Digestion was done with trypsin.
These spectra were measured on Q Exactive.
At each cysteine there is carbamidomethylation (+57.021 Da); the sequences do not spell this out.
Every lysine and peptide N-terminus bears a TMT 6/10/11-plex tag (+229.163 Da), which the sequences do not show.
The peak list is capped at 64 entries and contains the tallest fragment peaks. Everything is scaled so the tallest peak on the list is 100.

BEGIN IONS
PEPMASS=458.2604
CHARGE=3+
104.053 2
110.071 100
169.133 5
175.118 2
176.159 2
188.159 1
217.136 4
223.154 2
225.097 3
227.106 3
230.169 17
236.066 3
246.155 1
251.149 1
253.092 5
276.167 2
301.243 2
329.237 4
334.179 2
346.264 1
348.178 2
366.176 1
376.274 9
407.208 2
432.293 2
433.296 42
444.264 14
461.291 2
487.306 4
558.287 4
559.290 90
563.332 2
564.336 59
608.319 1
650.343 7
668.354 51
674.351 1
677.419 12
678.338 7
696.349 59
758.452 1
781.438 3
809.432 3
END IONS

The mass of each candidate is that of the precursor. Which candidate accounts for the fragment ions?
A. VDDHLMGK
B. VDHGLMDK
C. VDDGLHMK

Option A. Matched b and y ion counts: 9 for A, 4 for B and 4 for C.

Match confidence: secure
Fragment ions: 104.053: imm. M, 110.071: imm. H, 223.154: int(HL-CO), 225.097: int(DH-CO), 230.169: whole tag, 251.149: int(HL), 253.092: int(DH), 301.243: a1, 329.237: b1, 366.176: int(DHL), 376.274: y1, 433.296: y2, 444.264: b2, 559.290: b3, 564.336: y3, 668.354: a4, 677.419: y4, 678.338: b4-H2O, 696.349: b4, 781.438: a5, 809.432: b5